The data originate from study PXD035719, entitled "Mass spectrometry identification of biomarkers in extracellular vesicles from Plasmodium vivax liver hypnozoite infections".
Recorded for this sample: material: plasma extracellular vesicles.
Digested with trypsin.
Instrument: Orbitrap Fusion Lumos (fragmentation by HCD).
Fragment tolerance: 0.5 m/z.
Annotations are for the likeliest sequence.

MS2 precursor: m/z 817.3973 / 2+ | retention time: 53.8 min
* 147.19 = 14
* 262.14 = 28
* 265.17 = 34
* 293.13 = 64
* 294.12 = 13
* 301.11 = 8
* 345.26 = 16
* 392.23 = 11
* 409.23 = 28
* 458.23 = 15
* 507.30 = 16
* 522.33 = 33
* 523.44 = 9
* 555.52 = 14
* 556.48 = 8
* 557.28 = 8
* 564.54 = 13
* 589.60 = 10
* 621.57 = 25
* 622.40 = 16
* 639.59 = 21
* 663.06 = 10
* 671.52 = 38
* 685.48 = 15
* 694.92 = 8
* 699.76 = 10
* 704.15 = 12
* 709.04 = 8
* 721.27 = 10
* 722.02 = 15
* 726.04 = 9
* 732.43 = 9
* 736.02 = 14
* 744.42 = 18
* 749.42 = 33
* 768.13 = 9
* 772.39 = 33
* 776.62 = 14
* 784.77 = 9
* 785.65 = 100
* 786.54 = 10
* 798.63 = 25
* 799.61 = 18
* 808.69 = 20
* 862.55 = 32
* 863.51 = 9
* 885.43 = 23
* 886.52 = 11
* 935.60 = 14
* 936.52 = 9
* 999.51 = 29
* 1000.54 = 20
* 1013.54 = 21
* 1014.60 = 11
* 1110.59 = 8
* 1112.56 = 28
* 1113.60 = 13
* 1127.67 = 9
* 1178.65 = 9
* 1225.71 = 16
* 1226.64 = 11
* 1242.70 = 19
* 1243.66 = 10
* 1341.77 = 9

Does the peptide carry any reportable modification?
Yes. The peptide carries the following: oxidation on M11.

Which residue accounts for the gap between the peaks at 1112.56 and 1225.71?
The gap is 113.15, which matches leucine or isoleucine (L/I), residue mass 113.08.

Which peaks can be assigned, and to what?
y1 (147.19); y2 (262.14); y3 (409.23); y4 (522.33); y6 (749.42); y7 (862.55); y8 (999.51); y9 (1127.67); y9^2 (564.54); y10 (1242.70); y11 (1341.77); y11^2 (671.52); b2 (293.13); b3 (392.23); b4 (507.30); b6 (772.39); b7 (885.43); b8 (1013.54); b9 (1112.56); b10 (1225.71); y6-NH3 (732.43); y9-NH3 (1110.59); a2 (265.17); a6 or b12^2 (744.42); prec-H2O^2 (808.69); y4+i (523.44); y7+i (863.51); b7+i (886.52); y8+i (1000.54); b8+i (1014.60); b9+i (1113.60); b10+i (1226.64); y10+i (1243.66)

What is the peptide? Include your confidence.
#1 YEVDQHIQVLM[Oxidation]DK	99%

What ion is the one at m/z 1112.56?
The ion at m/z 1112.56 is b9, corresponding to the first 9 residues (YEVDQHIQV), charge 1+.

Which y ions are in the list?
y1, y2, y3, y4, y6, y7, y8, y9, y10 and y11.

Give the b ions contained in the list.
b2, b3, b4, b6, b7, b8, b9 and b10.